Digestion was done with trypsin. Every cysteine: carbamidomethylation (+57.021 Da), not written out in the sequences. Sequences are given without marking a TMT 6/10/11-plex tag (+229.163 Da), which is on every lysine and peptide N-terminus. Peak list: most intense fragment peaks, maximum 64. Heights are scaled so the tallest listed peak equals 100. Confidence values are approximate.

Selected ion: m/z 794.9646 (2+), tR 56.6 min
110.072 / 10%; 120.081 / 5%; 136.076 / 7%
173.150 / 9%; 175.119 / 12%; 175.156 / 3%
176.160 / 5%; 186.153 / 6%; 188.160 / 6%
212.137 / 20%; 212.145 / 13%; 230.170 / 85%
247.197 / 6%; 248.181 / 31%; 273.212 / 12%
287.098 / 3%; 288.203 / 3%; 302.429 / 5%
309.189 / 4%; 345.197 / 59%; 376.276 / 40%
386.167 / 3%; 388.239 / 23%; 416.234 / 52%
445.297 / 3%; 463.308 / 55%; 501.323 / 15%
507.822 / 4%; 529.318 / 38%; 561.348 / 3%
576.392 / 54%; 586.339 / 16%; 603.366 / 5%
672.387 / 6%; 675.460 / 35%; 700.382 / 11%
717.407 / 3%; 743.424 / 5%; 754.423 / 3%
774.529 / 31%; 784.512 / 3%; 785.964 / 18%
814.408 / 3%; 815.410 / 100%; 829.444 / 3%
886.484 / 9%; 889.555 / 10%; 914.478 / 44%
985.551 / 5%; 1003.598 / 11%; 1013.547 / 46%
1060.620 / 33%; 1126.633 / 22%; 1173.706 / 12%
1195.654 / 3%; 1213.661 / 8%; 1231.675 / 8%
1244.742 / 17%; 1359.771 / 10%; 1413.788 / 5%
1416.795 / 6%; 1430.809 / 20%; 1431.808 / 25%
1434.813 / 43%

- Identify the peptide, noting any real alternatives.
  - DALGNDVVLSK	confident, 99%

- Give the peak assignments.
  230.170 whole tag, 287.098 internal GND, 345.197 b1, 376.276 y1, 386.167 internal GNDV, 388.239 a2, 416.234 b2, 445.297 y2-H2O, 463.308 y2, 501.323 a3, 529.318 b3, 576.392 y3, 586.339 b4, 672.387 a5, 675.460 y4, 700.382 b5, 774.529 y5, 785.964 prec-H2O 2+, 815.410 b6, 886.484 a7, 889.555 y6, 914.478 b7, 985.551 a8, 1003.598 y7, 1013.547 b8, 1060.620 y8, 1126.633 b9, 1173.706 y9, 1195.654 b10-H2O, 1213.661 b10, 1244.742 y10

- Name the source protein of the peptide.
  Cytochrome b6-f complex iron-sulfur subunit (petC, Q31NV7), residues 58 to 68.

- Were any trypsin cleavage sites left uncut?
  Missed cleavages: none.

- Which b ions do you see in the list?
  b1, b2, b3, b4, b5, b6, b7, b8, b9 and b10.